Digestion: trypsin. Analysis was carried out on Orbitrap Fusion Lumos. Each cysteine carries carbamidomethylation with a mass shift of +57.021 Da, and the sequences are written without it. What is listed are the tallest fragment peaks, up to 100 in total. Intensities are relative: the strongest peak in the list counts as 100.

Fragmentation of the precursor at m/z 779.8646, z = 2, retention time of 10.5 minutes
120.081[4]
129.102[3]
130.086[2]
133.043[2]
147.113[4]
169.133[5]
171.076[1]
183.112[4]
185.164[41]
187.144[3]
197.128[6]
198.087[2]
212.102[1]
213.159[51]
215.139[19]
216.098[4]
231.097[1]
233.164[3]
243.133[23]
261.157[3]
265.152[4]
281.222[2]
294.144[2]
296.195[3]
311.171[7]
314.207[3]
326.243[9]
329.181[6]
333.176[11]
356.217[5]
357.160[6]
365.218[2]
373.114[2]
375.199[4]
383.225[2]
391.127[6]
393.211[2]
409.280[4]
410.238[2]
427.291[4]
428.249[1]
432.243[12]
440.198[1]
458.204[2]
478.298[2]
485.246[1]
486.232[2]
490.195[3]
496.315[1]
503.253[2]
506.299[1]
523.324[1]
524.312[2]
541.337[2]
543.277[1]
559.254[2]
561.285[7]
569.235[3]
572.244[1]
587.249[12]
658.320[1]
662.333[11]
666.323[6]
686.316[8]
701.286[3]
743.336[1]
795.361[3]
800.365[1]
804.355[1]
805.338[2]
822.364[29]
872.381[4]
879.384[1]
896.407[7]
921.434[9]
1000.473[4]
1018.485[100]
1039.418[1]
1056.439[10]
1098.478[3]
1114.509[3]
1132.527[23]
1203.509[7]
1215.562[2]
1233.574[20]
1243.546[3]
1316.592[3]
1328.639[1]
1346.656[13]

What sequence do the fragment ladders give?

The neutral mass is 1557.715 Da for the 2+ precursor at m/z 779.8646.

y ions: C-terminus first, starting mass water plus a proton (19.018):
y1 147.113: +128.095 = K
y2 261.157: +114.044 = N
y3 375.199: +114.042 = N
y4 503.253: +128.054 = Q
y5 666.323: +163.070 = Y
y6 795.361: +129.038 = E
y7 896.407: +101.046 = T
y8 1056.439: +160.032 = C(+57.02)
y9 1203.509: +147.070 = F
y10 1316.592: +113.083 = L/I
Step from the last y ion to MH+: 242.13 = a gap, perhaps E + L/I, or K + N

The b ions, taken from the N-terminus, build up from a proton (1.007):
b2 243.133: +242.126 = a gap, perhaps E + L/I, or K + N
b3 356.217: +113.084 = L/I

Result: (242.126 Da)LFCTEYQNNK, incomplete where a mass is shown. Leu and Ile weigh the same, so both are written L.

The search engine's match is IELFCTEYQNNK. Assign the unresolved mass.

Gap 242.126 -> IE (242.127)
Calculated mass 1557.713 Da; observed 1557.715 Da.

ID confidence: 0.99
Marked peaks: 147.113 -> y1 | 261.157 -> y2 | 375.199 -> y3 | 503.253 -> y4 | 666.323 -> y5 | 795.361 -> y6 | 896.407 -> y7 | 1056.439 -> y8 | 1203.509 -> y9 | 1316.592 -> y10 | 243.133 -> b2 | 356.217 -> b3 | 129.102 -> y1-18 | 130.086 -> y1-17 | 485.246 -> y4-18 | 486.232 -> y4-17 | 879.384 -> y7-17 | 440.198 -> y7-17^2+ | 1039.418 -> y8-17 | 215.139 -> a2 | 120.081 -> F immonium | 133.043 -> C(cam) immonium